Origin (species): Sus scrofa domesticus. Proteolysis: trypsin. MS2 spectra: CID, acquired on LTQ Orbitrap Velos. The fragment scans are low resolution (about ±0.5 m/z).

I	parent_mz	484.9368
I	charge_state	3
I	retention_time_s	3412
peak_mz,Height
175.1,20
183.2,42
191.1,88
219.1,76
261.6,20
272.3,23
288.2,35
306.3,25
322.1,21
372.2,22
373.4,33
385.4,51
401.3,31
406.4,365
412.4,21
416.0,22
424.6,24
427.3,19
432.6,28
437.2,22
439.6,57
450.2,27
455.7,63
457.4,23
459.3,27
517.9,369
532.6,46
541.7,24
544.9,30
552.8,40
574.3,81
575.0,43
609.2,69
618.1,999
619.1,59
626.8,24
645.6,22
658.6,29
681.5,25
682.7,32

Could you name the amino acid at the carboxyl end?
R (arginine).

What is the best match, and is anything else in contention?
AFSIAQEALHIPR
Confidence: firm

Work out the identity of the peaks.
y(1)+ (175.1) | a(2)+ (191.1) | b(2)+ (219.1) | y(2)+ (272.3) | b(3)+ (306.3) | y(11)-H2O+++ (406.4) | y(9)++ (517.9) | y(10)++ (574.3) | y(11)++ (618.1)